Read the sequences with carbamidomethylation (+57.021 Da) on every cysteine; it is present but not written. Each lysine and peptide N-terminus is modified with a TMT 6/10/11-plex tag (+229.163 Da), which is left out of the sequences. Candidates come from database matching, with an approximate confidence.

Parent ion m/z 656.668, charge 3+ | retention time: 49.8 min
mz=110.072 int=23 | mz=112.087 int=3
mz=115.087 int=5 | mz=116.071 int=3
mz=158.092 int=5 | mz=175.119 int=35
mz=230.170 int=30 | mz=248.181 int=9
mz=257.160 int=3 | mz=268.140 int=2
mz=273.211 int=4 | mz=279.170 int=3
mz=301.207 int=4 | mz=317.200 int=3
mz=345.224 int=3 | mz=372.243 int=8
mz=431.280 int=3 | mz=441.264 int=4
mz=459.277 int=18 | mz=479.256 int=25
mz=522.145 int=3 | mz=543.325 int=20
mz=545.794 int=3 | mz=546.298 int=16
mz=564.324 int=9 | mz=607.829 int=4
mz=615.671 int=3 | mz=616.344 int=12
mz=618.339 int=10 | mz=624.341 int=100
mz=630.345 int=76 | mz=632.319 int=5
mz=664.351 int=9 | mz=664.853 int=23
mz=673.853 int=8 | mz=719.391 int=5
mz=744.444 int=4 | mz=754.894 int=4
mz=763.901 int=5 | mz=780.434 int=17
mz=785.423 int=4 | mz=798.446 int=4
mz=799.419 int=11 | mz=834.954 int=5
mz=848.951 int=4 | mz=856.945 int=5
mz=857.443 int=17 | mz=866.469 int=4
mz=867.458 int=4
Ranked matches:
* AASPYSQRPAS[Phospho]PTAVR (confidence 90%)
* AASPYS[Phospho]QRPASPTAVR (confidence 5%)
The site of the modification is ambiguous.
Mods: phosphorylation on S11 | Bonds covered: 8 of 15 | Protein match: Plakophilin-4 (Pkp4, Q68FH0) | Observed mass: 1966.982 Da | Order not shown by the fragments: P4-Y5, S6-R8, P9-S11, P12-T13, A14-V15
Labelled peaks, taking the likeliest candidate:
175.12	y1+
230.17	tag ion
543.33	y5+
459.28	b3+
780.43	y8-H3PO4+
664.35	b11-H3PO4++
372.24	b2+
632.32	internal PYSQR
719.39	b5+
158.09	y1-NH3+
441.26	b3-H2O+
301.21	b1+
273.21	a1+
112.09	R-NH3 immonium
257.16	y2-NH3+
345.22	y3+
545.79	b8++
431.28	a3+

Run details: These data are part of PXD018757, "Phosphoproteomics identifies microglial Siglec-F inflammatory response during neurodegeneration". Organism of origin: Mus musculus. Experimental condition: method: TMT labelled, phosphopeptide enrichment, LC-MS/MS. The protease here was trypsin. For these spectra the fragmentation method was HCD.